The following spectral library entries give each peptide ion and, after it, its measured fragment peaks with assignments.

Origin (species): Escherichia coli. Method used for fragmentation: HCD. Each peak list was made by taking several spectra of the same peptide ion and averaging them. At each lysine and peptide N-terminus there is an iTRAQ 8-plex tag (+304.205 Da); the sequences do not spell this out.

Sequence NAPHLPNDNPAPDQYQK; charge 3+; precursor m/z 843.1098
101.072	11	imm. Q
110.072	66	imm. H
139.088	24	?
141.094	11	?
141.103	34	?
143.102	38	?
145.101	53	?
145.111	32	?
147.109	46	?
149.118	33	?
157.098	11	?
159.105	11	?
161.112	11	?
163.099	34	?
163.112	19	?
165.119	19	?
166.103	54	?
175.121	24	?
201.185	100	?
203.186	21	?
205.192	24	?
212.105	16	?
213.089	12	?
219.195	85	?
221.197	14	?
223.202	20	?
235.121	14	?
305.212	44	cleaved tag
327.133	21	internal PND
341.149	25	internal PDQ
348.711	32	?
362.707	69	b4++
376.250	94	?
406.260	13	?
419.254	69	b1
424.150	13	?
441.176	53	internal PNDN
447.287	33	?
451.319	67	y1
462.298	14	a2
490.295	84	b2
531.326	15	?
541.796	19	y6++
550.342	34	?
579.378	14	y2
582.312	25	b8++
587.348	16	b3
630.822	19	b9-NH3++
639.333	62	b9++
681.384	21	?
687.857	12	b10++
688.364	17	b10++ 13C
695.395	25	?
713.406	50	?
724.411	86	b4
742.442	17	y3
809.492	28	a5
814.454	42	?
834.515	14	?
837.493	84	b5
853.472	15	y4-NH3
1082.583	75	y6
1380.843	53	?
P(correct): 0.99

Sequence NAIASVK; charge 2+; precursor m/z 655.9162
101.088	5	?
105.095	5	?
110.072	9	?
129.103	5	?
130.069	4	?
139.087	18	?
141.093	12	?
141.103	16	?
143.100	24	?
143.110	8	?
145.100	28	?
145.110	15	?
147.109	27	?
149.117	19	?
157.098	10	?
158.081	8	?
158.093	4	?
159.104	10	?
160.088	14	?
161.111	14	?
162.095	10	?
163.098	27	?
163.112	20	?
165.118	15	?
166.102	60	?
175.120	9	?
188.111	6	?
201.184	100	?
203.184	29	?
205.191	36	?
219.194	56	?
221.195	17	?
223.202	20	?
233.132	4	?
251.143	6	?
259.094	7	?
272.107	7	?
305.210	23	cleaved tag
323.223	12	?
391.257	5	a1
419.254	63	b1
420.250	8	b1 13C
451.316	46	y1
462.296	19	a2
490.290	58	b2
550.387	9	y2
575.377	12	a3
603.375	35	b3
637.417	15	y3
647.406	9	precursor-NH3++
674.415	20	b4
708.454	22	y4
743.432	13	b5-H2O
761.445	13	b5
821.537	8	y5
832.516	4	?
842.501	7	b6-H2O
892.573	8	y6
989.597	5	?
1006.622	44	?
1092.635	8	?
1164.709	4	?
1166.717	4	?
1168.719	5	?
P(correct): 0.99